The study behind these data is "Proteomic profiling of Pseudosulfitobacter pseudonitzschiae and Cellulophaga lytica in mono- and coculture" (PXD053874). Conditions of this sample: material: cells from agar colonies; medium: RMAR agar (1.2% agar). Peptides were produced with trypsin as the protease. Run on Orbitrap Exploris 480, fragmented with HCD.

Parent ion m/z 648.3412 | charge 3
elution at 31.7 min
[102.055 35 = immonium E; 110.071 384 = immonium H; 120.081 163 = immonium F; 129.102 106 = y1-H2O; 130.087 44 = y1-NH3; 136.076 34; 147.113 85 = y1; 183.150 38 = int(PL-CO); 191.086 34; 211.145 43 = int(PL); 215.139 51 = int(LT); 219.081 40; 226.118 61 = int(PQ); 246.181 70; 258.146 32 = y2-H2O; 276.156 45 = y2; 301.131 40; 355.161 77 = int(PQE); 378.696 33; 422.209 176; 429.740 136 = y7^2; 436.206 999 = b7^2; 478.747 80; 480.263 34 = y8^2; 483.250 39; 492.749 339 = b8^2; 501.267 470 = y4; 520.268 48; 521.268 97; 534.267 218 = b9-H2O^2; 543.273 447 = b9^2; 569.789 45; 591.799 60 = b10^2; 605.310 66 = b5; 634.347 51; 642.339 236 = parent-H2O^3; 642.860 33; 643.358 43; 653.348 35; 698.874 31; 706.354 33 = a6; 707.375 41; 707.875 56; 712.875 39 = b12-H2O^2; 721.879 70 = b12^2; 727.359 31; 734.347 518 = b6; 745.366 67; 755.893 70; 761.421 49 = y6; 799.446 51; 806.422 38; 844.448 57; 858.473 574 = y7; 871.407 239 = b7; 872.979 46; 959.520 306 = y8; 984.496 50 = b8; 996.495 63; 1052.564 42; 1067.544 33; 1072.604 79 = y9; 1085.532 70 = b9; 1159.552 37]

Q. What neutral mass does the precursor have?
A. M = (m/z − 1.00728) × 3 = 1942.002 Da.

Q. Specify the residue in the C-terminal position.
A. K, that is, lysine.

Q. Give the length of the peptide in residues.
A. Length: 16 residues.

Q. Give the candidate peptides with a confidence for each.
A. DRVSFEHLTPLFPQEK 0.99

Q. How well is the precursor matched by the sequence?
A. Calc. m/z 648.3389, error +3.6 ppm.

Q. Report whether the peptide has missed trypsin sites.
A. 1, after R2.

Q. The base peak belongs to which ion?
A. m/z 436.206: b7^2, the first 7 residues (DRVSFEH), charge 2+.

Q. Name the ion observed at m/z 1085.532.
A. The annotation at m/z 1085.532 is b9, which stands for the first 9 residues (DRVSFEHLT), charge 1+.